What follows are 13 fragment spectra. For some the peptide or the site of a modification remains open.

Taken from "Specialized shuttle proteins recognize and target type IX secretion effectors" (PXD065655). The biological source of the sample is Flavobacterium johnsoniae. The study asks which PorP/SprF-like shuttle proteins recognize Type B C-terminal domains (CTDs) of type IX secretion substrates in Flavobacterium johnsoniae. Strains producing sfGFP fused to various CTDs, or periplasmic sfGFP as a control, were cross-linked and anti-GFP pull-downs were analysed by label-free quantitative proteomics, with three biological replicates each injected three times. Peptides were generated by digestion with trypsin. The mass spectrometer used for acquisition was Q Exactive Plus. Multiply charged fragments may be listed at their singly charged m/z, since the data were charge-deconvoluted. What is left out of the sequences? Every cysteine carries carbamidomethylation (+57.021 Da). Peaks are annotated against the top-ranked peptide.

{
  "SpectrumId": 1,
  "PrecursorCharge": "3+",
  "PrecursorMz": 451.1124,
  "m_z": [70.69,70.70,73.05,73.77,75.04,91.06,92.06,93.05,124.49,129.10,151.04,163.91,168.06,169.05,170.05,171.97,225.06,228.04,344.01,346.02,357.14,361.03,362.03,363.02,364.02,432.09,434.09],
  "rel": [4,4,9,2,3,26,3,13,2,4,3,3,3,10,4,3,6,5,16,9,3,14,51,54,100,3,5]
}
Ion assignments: none
Proposed peptide: no peptide assigned
Observed mass: 1350.315 Da

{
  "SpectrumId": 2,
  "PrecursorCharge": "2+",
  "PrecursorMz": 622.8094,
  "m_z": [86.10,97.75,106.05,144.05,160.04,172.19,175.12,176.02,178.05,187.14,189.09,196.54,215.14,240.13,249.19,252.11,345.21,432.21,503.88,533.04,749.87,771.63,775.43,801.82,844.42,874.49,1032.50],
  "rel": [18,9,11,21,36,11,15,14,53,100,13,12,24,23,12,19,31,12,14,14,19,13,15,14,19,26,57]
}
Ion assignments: none
Proposed peptide: no peptide assigned
Observed mass: 1243.604 Da

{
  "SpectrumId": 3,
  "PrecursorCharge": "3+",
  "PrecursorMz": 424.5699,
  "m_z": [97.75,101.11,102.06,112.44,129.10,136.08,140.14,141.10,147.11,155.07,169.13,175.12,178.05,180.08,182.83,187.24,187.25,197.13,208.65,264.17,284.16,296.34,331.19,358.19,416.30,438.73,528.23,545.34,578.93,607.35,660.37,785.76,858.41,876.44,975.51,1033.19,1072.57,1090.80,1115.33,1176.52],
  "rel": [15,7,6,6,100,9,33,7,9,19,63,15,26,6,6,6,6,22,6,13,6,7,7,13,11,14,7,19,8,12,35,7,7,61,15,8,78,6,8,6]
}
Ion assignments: y1 (175.12); y10 (1072.57); y10+++ (358.19); b4-NH3++ (197.13); a1 (101.11); Imm-E (102.06)
Proposed peptide: KAIPTPATETSR
Reliability: uncertain
Observed mass: 1270.688 Da

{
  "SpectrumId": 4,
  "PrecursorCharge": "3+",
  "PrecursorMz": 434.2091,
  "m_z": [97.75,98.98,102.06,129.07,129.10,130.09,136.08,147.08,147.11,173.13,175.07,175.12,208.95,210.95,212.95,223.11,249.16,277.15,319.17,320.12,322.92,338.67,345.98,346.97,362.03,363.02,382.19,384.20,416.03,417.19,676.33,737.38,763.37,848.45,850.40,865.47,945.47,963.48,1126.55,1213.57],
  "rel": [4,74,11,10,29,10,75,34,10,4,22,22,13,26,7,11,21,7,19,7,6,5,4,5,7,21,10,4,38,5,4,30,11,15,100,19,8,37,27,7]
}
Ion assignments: y1 (175.12); y3 (319.17); y6 (676.33); y6++ (338.67); y7 (763.37); y7++ (382.19); y8 (850.40); y9 (963.48); y10 (1126.55); y11 (1213.57); b2 (175.07); y8-NH3++ (417.19); y9-H2O (945.47); b3-H2O (320.12); a2 (147.08); int(YL-CO) (249.16); int(YL) (277.15); Imm-Y (136.08)
Proposed peptide: SSYLSSNKDGSR
Reliability: secure
Chemical formula: C52H85N17O22
Mass error: -0.0 ppm
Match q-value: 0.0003
Species: Flavobacterium johnsoniae
Observed mass: 1299.605 Da

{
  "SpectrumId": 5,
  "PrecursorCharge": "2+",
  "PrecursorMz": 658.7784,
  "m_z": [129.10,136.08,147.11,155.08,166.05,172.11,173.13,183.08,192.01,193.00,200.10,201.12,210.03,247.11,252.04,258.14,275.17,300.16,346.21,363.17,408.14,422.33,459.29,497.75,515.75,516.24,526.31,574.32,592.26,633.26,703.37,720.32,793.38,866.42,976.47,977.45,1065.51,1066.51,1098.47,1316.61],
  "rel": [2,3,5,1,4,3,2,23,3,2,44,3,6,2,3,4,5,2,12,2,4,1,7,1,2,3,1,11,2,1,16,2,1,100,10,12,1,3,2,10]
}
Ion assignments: none
Proposed peptide: no reliable match
Observed mass: 1315.542 Da

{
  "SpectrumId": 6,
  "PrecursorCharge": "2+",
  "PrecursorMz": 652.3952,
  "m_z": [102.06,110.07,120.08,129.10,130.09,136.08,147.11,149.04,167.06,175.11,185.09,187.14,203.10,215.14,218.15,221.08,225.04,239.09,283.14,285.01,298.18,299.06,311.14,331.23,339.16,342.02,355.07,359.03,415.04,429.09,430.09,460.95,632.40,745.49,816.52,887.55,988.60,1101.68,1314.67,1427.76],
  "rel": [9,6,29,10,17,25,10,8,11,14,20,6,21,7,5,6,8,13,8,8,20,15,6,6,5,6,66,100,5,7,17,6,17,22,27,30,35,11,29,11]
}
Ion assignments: none
Proposed peptide: unidentified
Observed mass: 1302.776 Da

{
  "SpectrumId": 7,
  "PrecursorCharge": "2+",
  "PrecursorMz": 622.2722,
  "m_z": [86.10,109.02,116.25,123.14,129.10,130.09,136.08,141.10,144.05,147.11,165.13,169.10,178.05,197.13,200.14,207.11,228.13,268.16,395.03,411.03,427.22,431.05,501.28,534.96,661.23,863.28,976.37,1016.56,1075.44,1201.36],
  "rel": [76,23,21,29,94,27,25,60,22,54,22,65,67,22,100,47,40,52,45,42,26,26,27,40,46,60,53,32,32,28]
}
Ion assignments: none
Proposed peptide: none found
Observed mass: 1242.530 Da

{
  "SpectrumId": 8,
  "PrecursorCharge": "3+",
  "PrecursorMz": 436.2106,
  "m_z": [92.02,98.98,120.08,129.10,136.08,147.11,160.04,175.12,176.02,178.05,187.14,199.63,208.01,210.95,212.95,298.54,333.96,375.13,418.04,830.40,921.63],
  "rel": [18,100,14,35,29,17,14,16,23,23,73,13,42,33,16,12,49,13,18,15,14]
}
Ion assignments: none
Proposed peptide: none found
Observed mass: 1305.610 Da

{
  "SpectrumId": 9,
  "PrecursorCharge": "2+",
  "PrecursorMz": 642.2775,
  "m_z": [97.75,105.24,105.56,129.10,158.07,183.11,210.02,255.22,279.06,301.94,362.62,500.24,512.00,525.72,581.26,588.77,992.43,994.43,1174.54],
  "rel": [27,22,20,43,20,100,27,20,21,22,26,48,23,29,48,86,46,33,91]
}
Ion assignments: none
Proposed peptide: not identified
Observed mass: 1282.540 Da

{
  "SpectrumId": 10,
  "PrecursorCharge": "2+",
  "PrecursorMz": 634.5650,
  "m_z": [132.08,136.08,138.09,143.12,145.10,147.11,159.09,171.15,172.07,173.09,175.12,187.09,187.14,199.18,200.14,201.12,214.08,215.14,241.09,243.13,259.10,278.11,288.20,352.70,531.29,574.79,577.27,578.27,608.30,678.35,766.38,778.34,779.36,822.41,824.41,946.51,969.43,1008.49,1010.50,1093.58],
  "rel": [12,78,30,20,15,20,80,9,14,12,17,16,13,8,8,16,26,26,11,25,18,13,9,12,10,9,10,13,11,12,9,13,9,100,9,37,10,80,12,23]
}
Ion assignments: none
Proposed peptide: no reliable match
Observed mass: 1267.115 Da

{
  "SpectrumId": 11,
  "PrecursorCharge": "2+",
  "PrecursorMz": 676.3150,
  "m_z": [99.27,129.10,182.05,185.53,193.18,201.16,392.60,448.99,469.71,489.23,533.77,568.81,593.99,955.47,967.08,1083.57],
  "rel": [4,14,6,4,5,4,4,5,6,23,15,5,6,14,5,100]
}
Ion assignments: y1-H2O (129.10)
Proposed peptide: KM(+15.99)EALQPEM(+15.99)DK
Reliability: uncertain
Observed mass: 1350.615 Da

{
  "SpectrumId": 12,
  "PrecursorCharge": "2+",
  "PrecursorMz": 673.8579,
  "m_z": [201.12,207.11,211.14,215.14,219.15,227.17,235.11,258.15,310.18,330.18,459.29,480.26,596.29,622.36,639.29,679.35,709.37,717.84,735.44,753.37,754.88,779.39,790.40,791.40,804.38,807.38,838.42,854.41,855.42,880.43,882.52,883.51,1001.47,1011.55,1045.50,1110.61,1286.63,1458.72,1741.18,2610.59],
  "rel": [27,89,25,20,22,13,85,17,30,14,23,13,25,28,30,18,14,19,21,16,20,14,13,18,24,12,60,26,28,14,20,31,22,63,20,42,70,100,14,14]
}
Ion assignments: none
Proposed peptide: no reliable match
Observed mass: 1345.701 Da

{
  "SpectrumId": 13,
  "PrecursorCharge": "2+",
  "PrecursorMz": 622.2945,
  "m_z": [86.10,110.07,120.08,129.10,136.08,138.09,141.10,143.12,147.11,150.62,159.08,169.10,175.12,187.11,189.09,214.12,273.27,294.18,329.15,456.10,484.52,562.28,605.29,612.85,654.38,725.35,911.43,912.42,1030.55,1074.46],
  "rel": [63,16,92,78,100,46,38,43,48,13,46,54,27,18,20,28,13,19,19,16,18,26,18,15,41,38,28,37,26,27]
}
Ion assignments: none
Proposed peptide: unidentified
Observed mass: 1242.574 Da